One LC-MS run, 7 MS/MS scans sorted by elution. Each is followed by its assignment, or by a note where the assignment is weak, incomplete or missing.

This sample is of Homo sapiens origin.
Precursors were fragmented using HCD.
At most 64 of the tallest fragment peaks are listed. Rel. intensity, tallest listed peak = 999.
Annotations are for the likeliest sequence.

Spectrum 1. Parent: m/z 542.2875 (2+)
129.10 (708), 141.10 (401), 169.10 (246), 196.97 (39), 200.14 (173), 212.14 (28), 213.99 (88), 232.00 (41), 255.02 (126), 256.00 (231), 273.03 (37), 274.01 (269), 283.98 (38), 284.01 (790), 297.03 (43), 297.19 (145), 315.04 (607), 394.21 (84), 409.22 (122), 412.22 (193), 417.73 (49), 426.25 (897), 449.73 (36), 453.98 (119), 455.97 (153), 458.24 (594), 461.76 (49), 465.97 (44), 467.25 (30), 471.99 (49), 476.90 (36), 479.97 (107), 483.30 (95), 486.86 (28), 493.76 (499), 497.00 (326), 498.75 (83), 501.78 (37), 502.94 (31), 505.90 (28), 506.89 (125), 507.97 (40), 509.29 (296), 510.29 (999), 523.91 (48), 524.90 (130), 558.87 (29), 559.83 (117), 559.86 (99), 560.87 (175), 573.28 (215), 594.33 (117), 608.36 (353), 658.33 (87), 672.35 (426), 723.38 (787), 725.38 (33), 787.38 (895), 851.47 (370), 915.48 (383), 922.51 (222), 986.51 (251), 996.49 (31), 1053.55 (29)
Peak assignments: 510.29: precursor-CH4SO++, 426.25: y4, 787.38: y7, 723.38: y7-CH4SO, 458.24: y8++, 493.76: y9++, 672.35: y6, 141.10: a2, 915.48: y8, 851.47: y8-CH4SO, 608.36: y6-CH4SO, 509.29: y5-CH4SO, 986.51: y9, 169.10: b2, 922.51: y9-CH4SO, 573.28: y5, 412.22: b4, 297.19: b3, 409.22: y4-NH3, 594.33: b6-CH4SO, 658.33: b6, 394.21: b4-H2O, 461.76: y9-CH4SO++, 449.73: y8-NH3++
Sequence: PAKDVM(ox)PGPR
ID confidence: 99%
Modifications: oxidation on M6
Chemical formula: C46H78N14O14S
Error: +5.7 ppm
Explained intensity: 62%
Organism: Homo sapiens

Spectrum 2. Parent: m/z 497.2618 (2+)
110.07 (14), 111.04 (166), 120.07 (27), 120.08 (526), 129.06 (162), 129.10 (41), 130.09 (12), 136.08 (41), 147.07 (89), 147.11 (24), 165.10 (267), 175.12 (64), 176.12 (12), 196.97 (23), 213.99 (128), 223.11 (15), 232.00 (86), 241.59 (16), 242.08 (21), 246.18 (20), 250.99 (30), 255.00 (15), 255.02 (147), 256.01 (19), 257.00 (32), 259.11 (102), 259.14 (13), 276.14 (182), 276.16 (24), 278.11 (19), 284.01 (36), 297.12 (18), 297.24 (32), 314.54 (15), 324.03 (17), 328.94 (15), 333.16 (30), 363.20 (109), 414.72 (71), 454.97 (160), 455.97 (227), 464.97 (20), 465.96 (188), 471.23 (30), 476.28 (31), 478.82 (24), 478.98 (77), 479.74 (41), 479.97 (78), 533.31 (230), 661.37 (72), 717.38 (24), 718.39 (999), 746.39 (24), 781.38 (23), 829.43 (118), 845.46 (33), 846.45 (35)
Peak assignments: 718.39: y7, 120.08: immonium F, 533.31: y5, 276.14: b2, 829.43: y8-NH3, 363.20: y3, 259.11: b2-NH3, 661.37: y6, 414.72: y8-H2O++, 175.12: y1, 846.45: y8, 476.28: y4, 333.16: b3, 259.14: y2-NH3
Sequence: FQGQGLSTR
ID confidence: 99%
Modifications: none
Chemical formula: C42H68N14O14
Error: +5.1 ppm
Explained intensity: 50%
Organism: Homo sapiens

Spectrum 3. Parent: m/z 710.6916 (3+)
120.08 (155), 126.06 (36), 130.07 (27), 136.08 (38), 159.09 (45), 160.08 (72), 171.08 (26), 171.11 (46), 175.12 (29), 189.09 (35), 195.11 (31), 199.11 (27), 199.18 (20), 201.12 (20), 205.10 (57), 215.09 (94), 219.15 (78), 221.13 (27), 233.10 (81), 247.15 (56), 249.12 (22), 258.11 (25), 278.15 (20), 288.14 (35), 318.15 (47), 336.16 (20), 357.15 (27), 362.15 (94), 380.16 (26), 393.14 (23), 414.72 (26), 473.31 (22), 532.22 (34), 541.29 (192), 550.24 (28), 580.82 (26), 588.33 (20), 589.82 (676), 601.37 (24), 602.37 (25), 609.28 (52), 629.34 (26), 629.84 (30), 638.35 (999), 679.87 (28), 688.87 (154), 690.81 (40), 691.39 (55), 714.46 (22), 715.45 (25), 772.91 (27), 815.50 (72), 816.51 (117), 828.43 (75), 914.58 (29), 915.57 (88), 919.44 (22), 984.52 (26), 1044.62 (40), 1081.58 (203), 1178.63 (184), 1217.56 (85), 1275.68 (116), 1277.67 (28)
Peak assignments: 638.35: y12++, 589.82: y11++, 1081.58: y10, 541.29: y10++, 1178.63: y11, 120.08: immonium F, 688.87: y13++, 1275.68: y12, 362.15: b3-H2O, 215.09: b2-H2O, 233.10: b2, 828.43: y7, 205.10: a2, 318.15: internal TFS-H2O, 171.11: internal TP-CO, 159.09: immonium W, 189.09: internal ST, 195.11: internal PP, 629.84: y12-H2O++ isotope, 175.12: y1, 550.24: b5-H2O, 679.87: y13-H2O++, 772.91: y14-H2O++, 221.13: internal TF-CO, 199.11: internal TP, 629.34: y12-H2O++, 171.08: internal ST-H2O, 580.82: y11-H2O++, 380.16: b3, 414.72: y7++, 984.52: y9, 249.12: internal TF, 336.16: internal TFS, 201.12: internal LS
Sequence: MTFSTWTPPPGVHSQTLSR
ID confidence: 99%
Modifications: none
Chemical formula: C95H144N26O28S
Error: +7.8 ppm
Explained intensity: 75%

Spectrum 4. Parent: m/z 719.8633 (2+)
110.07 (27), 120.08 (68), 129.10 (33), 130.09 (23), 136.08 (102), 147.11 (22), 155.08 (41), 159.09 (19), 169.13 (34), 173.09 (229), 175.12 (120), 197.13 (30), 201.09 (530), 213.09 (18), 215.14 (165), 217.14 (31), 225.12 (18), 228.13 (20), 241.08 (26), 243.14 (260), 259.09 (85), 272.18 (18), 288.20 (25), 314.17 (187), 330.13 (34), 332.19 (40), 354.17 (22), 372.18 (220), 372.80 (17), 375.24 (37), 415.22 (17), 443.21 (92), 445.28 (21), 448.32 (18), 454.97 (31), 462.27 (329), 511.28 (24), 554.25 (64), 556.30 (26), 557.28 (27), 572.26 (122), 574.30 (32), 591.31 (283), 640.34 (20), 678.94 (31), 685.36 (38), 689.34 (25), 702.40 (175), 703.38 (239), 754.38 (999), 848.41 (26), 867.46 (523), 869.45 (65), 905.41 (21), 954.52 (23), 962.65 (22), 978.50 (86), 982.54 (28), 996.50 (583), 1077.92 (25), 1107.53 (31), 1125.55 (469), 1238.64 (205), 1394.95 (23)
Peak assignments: 754.38: y6, 996.50: y8, 201.09: b2, 867.46: y7, 1125.55: y9, 462.27: y4, 591.31: y5, 243.14: internal EL, 173.09: a2, 372.18: internal ELE, 1238.64: y10, 314.17: b3, 215.14: internal EL-CO, 572.26: b5, 175.12: y1, 136.08: immonium Y, 443.21: b4, 978.50: y8-H2O, 259.09: internal EE, 554.25: b5-H2O, 375.24: y3, 1107.53: y9-H2O, 241.08: internal EE-H2O, 848.41: b7, 288.20: y2, 354.17: internal ELE-H2O, 225.12: internal EL-H2O, 415.22: a4
Sequence: AELEEIYESSIR
ID confidence: 99%
Modifications: none
Chemical formula: C62H99N15O24
Error: +9.2 ppm
Explained intensity: 81%
Organism: Homo sapiens

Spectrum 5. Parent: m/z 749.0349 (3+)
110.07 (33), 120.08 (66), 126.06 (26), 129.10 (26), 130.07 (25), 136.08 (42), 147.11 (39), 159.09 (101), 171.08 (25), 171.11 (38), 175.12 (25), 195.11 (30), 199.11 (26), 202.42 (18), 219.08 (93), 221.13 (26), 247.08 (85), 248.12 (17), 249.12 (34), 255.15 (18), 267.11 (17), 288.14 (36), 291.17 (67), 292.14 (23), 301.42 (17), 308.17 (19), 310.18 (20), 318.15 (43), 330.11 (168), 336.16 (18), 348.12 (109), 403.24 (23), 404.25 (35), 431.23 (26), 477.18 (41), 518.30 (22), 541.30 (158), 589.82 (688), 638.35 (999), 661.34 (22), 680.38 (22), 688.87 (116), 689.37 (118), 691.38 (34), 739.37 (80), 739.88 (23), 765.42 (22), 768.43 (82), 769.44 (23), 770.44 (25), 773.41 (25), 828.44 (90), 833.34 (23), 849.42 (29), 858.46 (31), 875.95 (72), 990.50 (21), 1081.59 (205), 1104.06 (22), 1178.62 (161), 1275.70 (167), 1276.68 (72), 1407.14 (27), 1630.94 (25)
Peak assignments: 638.35: y12++, 589.82: y11++, 1081.59: y10, 330.11: b3-H2O, 1275.70: y12, 1178.62: y11, 541.30: y10++, 689.37: y13++ isotope, 688.87: y13++, 348.12: b3, 159.09: immonium W, 219.08: a2, 828.44: y7, 247.08: b2, 875.95: y16++, 120.08: immonium F, 318.15: internal TFS-H2O, 477.18: b4-H2O, 171.11: internal TP-CO, 288.14: internal TW, 691.38: y6, 249.12: internal TF, 110.07: immonium H, 195.11: internal PP, 199.11: internal TP, 221.13: internal TF-CO, 175.12: y1, 773.41: y14-NH3++, 336.16: internal TFS
Sequence: DMTFSTWTPPPGVHSQTLSR
ID confidence: 99%
Modifications: none
Chemical formula: C99H149N27O31S
Error: +8.7 ppm
Explained intensity: 78%

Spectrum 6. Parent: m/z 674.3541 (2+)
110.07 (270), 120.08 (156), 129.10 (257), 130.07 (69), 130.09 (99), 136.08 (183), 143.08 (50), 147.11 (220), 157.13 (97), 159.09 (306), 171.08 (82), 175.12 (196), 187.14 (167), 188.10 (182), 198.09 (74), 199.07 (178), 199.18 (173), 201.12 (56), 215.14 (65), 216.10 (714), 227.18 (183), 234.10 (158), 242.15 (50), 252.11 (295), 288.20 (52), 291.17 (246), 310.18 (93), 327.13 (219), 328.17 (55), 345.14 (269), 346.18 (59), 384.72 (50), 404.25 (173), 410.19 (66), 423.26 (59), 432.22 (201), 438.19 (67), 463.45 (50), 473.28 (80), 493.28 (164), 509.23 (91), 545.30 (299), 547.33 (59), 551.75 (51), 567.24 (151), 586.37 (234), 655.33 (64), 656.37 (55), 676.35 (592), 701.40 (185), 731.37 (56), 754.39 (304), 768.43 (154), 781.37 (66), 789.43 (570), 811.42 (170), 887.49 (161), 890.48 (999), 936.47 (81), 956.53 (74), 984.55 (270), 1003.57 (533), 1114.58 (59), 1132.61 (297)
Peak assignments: 890.48: y7, 216.10: b2, 676.35: y5, 789.43: y6, 1003.57: y8, 545.30: y4, 1132.61: y9, 345.14: b3, 327.13: b3-H2O, 432.22: y3, 175.12: y1, 188.10: a2, 199.07: b2-NH3, 187.14: internal LT-CO, 493.28: y8-H2O++, 198.09: b2-H2O, 215.14: internal LT, 655.33: b6-NH3, 346.18: internal TLM, 242.15: internal IQ
Sequence: NTELTLMIQER
ID confidence: 99%
Modifications: none
Chemical formula: C56H98N16O20S
Error: +5.4 ppm
Explained intensity: 50%
Organism: Homo sapiens

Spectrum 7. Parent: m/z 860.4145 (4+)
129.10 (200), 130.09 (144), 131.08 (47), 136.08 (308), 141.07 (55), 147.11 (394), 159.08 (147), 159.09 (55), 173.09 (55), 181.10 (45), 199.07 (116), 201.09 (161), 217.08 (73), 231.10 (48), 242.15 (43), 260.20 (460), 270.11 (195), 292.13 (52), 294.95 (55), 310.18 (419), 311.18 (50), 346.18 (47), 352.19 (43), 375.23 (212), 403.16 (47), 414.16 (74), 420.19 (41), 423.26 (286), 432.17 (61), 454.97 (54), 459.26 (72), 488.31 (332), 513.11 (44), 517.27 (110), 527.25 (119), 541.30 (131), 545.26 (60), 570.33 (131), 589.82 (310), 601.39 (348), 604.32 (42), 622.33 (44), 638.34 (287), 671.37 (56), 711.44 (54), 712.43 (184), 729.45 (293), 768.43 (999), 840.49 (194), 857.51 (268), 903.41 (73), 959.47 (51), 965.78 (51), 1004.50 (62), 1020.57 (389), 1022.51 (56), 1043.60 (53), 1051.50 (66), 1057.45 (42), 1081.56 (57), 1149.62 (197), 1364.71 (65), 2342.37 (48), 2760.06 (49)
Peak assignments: 260.20: y2, 147.11: y1, 601.39: y5, 488.31: y4, 136.08: immonium Y, 729.45: y6, 375.23: y3, 129.10: y1-H2O, 712.43: y6-NH3, 201.09: b2, 130.09: y1-NH3, 159.09: immonium W, 173.09: a2, 711.44: y6-H2O
Sequence: (ac)-SALEEEIC(cam)QIWGETKC(cam)QNAEYKQLLDIK
ID confidence: 80%
Next best: SALEEEIC(cam)QIWGETKC(cam)QNAEYK(ac)QLLDIK (5%)
Same sequence; the site is what is uncertain.
Organism: Homo sapiens